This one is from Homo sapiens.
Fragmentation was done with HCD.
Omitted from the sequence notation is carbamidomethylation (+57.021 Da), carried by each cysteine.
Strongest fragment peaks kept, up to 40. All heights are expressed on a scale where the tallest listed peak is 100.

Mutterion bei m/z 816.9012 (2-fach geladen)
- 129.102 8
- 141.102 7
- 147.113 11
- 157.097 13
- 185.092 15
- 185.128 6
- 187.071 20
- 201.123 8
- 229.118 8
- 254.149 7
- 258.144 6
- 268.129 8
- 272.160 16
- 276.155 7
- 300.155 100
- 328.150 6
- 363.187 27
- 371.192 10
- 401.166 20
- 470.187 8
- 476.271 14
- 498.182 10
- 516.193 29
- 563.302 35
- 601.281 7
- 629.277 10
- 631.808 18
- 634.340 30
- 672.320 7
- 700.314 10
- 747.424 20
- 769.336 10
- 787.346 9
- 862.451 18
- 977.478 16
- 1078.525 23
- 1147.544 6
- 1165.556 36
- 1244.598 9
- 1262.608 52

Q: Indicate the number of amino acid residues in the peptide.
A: Length: 16 residues.

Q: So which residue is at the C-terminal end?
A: Lysine, symbol K.

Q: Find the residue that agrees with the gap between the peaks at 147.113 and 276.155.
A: The match is glutamate (E): gap 129.042, residue mass 129.043.

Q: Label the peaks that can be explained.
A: [(129.102, "y1-H2O"), (147.113, "y1"), (157.097, "int PS-CO"), (185.092, "int PS"), (185.128, "int IA"), (187.071, "b2"), (201.123, "int SL"), (229.118, "int DI"), (258.144, "y2-H2O"), (272.160, "a3"), (276.155, "y2"), (300.155, "b3"), (363.187, "y3"), (371.192, "b4"), (401.166, "int PSTD"), (476.271, "y4"), (516.193, "int PSTDD"), (563.302, "y5"), (629.277, "int PSTDDL"), (631.808, "y12++"), (634.340, "y6"), (747.424, "y7"), (862.451, "y8"), (977.478, "y9"), (1078.525, "y10"), (1147.544, "y11-H2O"), (1165.556, "y11"), (1244.598, "y12-H2O"), (1262.608, "y12")]

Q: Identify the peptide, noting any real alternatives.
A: ADIAPSTDDLASLSEK (confident)

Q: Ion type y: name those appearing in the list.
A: y1, y2, y3, y4, y5, y6, y7, y8, y9, y10, y11 and y12.

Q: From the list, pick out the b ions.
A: b2, b3 and b4.

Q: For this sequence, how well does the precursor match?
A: The computed m/z is 816.9018; the error is therefore -0.7 ppm.